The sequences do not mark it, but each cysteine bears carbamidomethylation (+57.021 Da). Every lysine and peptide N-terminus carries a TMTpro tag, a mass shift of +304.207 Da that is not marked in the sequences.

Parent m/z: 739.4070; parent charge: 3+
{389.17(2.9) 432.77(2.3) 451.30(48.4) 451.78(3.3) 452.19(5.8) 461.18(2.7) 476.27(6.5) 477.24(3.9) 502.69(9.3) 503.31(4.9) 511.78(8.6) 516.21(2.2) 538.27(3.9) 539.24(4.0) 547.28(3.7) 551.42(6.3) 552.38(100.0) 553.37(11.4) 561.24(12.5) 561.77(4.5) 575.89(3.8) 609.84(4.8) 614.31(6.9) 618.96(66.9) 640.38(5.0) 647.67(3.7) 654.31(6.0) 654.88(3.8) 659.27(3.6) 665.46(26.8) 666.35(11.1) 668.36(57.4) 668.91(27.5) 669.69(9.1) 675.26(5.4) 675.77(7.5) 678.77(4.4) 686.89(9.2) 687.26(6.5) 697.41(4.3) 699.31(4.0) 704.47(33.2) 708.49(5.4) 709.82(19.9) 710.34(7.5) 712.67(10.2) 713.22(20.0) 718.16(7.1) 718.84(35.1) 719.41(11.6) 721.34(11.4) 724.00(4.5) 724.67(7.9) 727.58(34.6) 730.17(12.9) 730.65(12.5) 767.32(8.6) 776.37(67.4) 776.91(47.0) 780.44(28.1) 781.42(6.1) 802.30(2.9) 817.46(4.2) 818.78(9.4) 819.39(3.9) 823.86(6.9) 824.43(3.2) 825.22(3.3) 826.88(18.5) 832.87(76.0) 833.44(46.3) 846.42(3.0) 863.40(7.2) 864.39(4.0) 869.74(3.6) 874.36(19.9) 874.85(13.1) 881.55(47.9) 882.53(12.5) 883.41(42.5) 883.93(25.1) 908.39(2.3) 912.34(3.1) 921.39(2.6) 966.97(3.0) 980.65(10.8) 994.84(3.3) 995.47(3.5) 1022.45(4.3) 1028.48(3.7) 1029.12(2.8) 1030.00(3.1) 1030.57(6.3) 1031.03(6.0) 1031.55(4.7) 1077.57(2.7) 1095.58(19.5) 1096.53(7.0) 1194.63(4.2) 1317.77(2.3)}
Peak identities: 451.30 is y1 +K | 552.38 is y2 +T | 665.46 is y3 +L | 780.44 is y4 +D | 881.55 is y5 +T | 980.65 is y6 +V | 1095.58 is y7 +D | 1194.63 is y8 +V | 614.31 is b3 +ATH | 921.39 is b6 +YSG | 1022.45 is b7 +T | 511.78 is b7²⁺ | 561.24 is b8²⁺ +V | 618.96 is b9²⁺ +D | 668.36 is b10²⁺ +V | 718.84 is b11²⁺ +T | 776.37 is b12²⁺ +D | 832.87 is b13²⁺ +L | 883.41 is b14²⁺ +T | 846.42 is b5-H2O | 502.69 is b7-H2O²⁺ | 709.82 is b11-H2O²⁺ | 767.32 is b12-H2O²⁺ | 874.36 is b14-H2O²⁺ | 553.37 is y2 M+1 | 666.35 is y3 M+1 | 781.42 is y4 M+1 | 882.53 is y5 M+1 | 1096.53 is y7 M+1
Match: ATHYSGTVDVTDLTK
Conf.: 99%
Next best: none close
Modified residues: only the fixed ones | Share of listed intensity explained: 57% | Protein match: Putative lipoprotein (KY5_4782, A0A291QDC5) | Protein positions: 198-212 | Organism: Streptomyces formicae | Neutral mass: 2215.199 Da | Order taken from the database: A1-H3, Y4-G6

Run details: The sample material stems from Streptomyces formicae. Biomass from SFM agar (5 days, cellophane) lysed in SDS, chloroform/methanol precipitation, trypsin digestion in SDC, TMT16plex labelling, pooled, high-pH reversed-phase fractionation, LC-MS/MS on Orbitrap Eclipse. Sample conditions: material: whole-cell biomass; medium: SFM agar; time: 5 days growth. Protease for the digest: trypsin. Acquisition: CID on Orbitrap Eclipse. Fragment m/z values are accurate only to about 0.5.